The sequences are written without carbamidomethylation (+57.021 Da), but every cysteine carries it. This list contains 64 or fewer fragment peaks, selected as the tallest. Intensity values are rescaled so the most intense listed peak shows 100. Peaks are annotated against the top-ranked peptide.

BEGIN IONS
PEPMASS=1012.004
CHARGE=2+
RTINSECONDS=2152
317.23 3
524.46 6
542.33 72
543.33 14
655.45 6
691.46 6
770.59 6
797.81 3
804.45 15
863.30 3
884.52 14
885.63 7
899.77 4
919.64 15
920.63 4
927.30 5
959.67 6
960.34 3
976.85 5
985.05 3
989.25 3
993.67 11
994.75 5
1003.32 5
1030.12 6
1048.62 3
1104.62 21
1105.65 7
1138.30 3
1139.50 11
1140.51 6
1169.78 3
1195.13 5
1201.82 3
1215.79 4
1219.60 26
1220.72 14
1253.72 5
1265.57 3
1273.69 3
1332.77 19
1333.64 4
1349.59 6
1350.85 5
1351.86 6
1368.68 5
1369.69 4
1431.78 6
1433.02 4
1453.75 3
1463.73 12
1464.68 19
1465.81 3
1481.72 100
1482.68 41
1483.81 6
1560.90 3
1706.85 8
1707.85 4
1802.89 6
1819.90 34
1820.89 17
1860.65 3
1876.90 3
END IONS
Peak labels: 317.23 [y3 +IGK]; 542.33 [y5 +PQ]; 655.45 [y6 +L]; 770.59 [y7 +D]; 884.52 [y8 +N]; 1104.62 [y10 +GY]; 1219.60 [y11 +D]; 1332.77 [y12 +I]; 1431.78 [y13 +V]; 691.46 [b6]; 804.45 [b7 +I]; 919.64 [b8 +D]; 1139.50 [b10 +GY]; 1253.72 [b11 +N]; 1368.68 [b12 +D]; 1481.72 [b13 +L]; 1706.85 [b15 +PQ]; 1819.90 [b16 +I]; 1876.90 [b17 +G]; 1463.73 [b13-H2O]; 1464.68 [b13-NH3]; 1802.89 [b16-NH3]; 1453.75 [a13]; 543.33 [y5 13C]; 885.63 [y8 13C]; 920.63 [b8 13C]; 1105.65 [y10 13C]; 1140.51 [b10 13C]; 1220.72 [y11 13C]; 1333.64 [y12 13C]; 1369.69 [b12 13C]; 1465.81 [b13-NH3 13C]; 1482.68 [b13 13C]; 1707.85 [b15 13C]; 1820.89 [b16 13C]
Suggested sequence: GLYEEVIDGYNDLPQIGK (99%)
Bonds covered: 11 of 17

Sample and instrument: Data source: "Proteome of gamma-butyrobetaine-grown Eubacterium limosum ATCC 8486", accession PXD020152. Sampled organism(s): Eubacterium limosum. Experimental condition: strain: ATCC 8486; genome: CP019962.1; material: cells; treatment: gamma-butyrobetaine as growth substrate; dose: 50 mM; medium: defined anaerobic low salt medium. Digestion of the proteins employed trypsin. Tandem mass spectra were obtained on Orbitrap Fusion. The fragment scans are low resolution (about ±0.5 m/z).